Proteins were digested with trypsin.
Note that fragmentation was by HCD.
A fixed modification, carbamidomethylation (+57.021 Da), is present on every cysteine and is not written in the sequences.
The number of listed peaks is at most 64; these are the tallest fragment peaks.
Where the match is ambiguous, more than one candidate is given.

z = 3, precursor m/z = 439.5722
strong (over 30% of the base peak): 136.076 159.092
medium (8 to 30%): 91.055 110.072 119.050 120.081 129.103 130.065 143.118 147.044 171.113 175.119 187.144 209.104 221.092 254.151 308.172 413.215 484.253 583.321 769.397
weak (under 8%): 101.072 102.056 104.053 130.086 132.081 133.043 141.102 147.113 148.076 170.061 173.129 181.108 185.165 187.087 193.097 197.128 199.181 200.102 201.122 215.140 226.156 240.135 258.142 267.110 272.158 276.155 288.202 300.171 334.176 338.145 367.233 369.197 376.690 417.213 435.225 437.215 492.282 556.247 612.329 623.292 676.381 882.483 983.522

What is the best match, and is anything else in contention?
YGLTLWVAHEK
Certainty: high, 99%

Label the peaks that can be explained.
{"102.056": "immonium E", "110.072": "immonium H", "129.103": "y1-H2O", "130.086": "y1-NH3", "136.076": "immonium Y", "143.118": "int. GL-CO", "147.113": "y1", "159.092": "immonium W", "171.113": "int. GL", "181.108": "int. AH-CO", "187.144": "int. LT-CO", "193.097": "a2", "197.128": "int. LT-H2O", "209.104": "int. AH", "215.140": "int. LT", "221.092": "b2", "254.151": "int. GLT-H2O", "258.142": "y2-H2O", "267.110": "int. HE", "272.158": "int. GLT", "276.155": "y2", "300.171": "int. LW", "308.172": "int. VAH", "334.176": "b3", "338.145": "int. AHE", "376.690": "y6-NH3++", "413.215": "y3", "417.213": "b4-H2O", "435.225": "b4", "437.215": "int. VAHE", "484.253": "y4", "583.321": "y5", "769.397": "y6", "882.483": "y7"}

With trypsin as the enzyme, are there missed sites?
No.

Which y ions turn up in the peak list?
y1, y2, y3, y4, y5, y6 and y7.